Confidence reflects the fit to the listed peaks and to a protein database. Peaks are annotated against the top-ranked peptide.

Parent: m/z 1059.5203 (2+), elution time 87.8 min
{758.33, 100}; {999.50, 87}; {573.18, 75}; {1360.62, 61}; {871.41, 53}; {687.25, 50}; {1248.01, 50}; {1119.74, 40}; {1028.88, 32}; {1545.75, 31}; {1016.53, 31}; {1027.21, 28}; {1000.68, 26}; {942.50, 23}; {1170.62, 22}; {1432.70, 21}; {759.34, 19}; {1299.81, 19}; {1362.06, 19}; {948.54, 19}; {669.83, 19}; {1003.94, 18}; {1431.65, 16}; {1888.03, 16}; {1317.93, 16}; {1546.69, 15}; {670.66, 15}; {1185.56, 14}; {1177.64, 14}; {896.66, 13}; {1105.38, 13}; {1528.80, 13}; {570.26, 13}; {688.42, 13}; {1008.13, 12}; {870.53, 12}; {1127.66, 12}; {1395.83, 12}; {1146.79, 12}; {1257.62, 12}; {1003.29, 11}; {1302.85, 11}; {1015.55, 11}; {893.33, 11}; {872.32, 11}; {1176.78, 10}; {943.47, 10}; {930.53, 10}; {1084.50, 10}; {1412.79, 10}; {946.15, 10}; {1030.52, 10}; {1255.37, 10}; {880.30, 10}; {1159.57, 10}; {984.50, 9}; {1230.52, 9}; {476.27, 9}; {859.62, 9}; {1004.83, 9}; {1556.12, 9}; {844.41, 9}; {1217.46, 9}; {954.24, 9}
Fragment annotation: y4 at 476.27, y5 at 573.18, y6 at 687.25, y7 at 758.33, y8 at 871.41, y9 at 942.50, y10 at 999.50, y11 at 1170.62, y12 at 1299.81, y13 at 1412.79, b9 at 948.54, b10 at 1119.74, b13 at 1360.62, b14 at 1431.65, b15 at 1545.75, b9-H2O at 930.53, b11-NH3 at 1159.57, b12-NH3 at 1230.52, b15-NH3 at 1528.80, y7 13C at 759.34, y8 13C at 872.32, y9 13C at 943.47, y10 13C at 1000.68, b15 13C at 1546.69
Likeliest peptide: AFVAMGELEK[+43.0058]GAIANPDEGR
Reliability: high
Formula: C90H144N26O31S | Calculated mass: 2117.0212 Da | Mass error: +2.3 ppm | Share of listed intensity explained: 56% | Observed mass: 2117.026 Da | Order not fixed by the main ion series: A1-E7, D17-R20

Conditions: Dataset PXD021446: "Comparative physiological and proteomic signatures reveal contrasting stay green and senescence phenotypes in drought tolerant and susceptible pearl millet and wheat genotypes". Species listed for the study: Triticum aestivum and [Pennisetum] glaucum subsp. monodii. SDS/phenol protein extraction, SDS-PAGE pre-fractionation, in-gel trypsin digestion; 1 µg peptides on EASY-Spray C18 50 cm column, 90 min gradient, nESI-MS/MS on LTQ Orbitrap Elite, top-20 CID data-dependent acquisition; NSAF label-free quantification. Experimental condition: extract: total protein, SDS-PAGE pre-fractionated, in-gel tryptic digest. Enzyme used for proteolysis: trypsin. The fragmentation method was CID, and the measurements were made on LTQ Orbitrap Elite. Low-resolution MS/MS; allow 0.5 m/z on fragment masses.